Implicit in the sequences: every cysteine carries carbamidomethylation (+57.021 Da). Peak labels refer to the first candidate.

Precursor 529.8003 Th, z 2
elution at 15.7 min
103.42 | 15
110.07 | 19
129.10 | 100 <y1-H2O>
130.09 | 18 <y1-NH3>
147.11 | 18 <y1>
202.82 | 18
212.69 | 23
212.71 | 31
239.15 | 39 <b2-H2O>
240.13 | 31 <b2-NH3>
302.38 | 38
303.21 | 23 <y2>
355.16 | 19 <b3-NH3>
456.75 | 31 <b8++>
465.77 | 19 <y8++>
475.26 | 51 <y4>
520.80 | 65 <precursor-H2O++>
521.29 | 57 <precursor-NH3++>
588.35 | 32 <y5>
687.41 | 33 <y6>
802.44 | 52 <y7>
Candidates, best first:
  QKDVLGDRK (prob. 0.99)
Bond coverage: 7 of 8 | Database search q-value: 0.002 | Measured neutral mass: 1057.586 Da | Residues whose order the peaks leave open: G6-D7

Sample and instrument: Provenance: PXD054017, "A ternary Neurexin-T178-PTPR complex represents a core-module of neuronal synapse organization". The study's record names Mus musculus and Rattus norvegicus. Sample details: material: brain membrane fraction; treatment: none (input membranes); method: Q Exactive HF-X, HCD top25. Cleaved with trypsin. Dissociation method: HCD.